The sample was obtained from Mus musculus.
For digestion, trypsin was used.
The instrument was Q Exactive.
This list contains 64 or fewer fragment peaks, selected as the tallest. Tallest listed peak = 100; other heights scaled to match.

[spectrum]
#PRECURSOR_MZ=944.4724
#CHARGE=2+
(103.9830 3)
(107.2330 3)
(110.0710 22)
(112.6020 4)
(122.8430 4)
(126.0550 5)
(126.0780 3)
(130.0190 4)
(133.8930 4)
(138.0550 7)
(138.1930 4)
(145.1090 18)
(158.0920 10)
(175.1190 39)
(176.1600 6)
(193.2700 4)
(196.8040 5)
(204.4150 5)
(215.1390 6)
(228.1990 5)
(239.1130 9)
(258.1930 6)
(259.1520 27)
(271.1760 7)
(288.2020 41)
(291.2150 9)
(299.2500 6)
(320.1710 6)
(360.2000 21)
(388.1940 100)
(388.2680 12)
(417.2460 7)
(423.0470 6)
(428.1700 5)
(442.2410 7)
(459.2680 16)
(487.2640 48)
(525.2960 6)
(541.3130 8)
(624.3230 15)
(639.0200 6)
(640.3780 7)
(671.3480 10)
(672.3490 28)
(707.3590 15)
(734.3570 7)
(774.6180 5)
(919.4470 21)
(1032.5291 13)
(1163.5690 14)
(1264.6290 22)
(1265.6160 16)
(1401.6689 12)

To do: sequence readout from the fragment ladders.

A neutral mass of 1886.930 Da follows from the precursor at m/z 944.4724 with charge 2+.

y ions, from the C-terminus, starting at water plus a proton (19.018):
y1 175.1190: +156.1012 = R
y2 288.2020: +113.0830 = L/I
y3 417.2460: +129.0440 = E
y? 734.3570: +317.1110 = perhaps M + W (order unknown)
y? 919.4470: +185.0900 = perhaps A + N, or G + Q (order unknown)
y? 1032.5291: +113.0821 = L/I
y? 1163.5690: +131.0399 = M
y? 1264.6290: +101.0600 = T
y? 1401.6689: +137.0399 = H
MH+ minus the last y ion: 486.27 = perhaps R + W, after taking off the terminal +144.10 (order unknown)

In the b series, reading runs from the N-terminus and begins at a proton (1.007):
b1 259.1520: +258.1447 = N with the terminal +144.10
b2 388.1940: +129.0420 = E
b3 487.2640: +99.0700 = V
b4 624.3230: +137.0590 = H

These steps get as far as [iTRAQ4plex]-NEVHTML{185.0900}{317.1110}ELR, leaving the gaps open. L is written for L/I.

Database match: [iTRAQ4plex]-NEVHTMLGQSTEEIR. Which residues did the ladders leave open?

- GQ: calculated 185.080, observed 185.0900
- STE: calculated 317.122, observed 317.1110
Whole peptide: calculated 1886.928 Da, measured 1886.930.

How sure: 0.99
Matched peaks:
  110.0710 H immonium
  145.1090 tag ion
  158.0920 y1-NH3
  175.1190 y1
  239.1130 internal-HT
  259.1520 b1
  271.1760 y2-NH3
  288.2020 y2
  360.2000 a2
  388.1940 b2
  417.2460 y3
  459.2680 a3
  487.2640 b3
  624.3230 b4
  707.3590 b5-H2O
  734.3570 y6
  919.4470 y8
  1032.5291 y9
  1163.5690 y10
  1264.6290 y11
  1401.6689 y12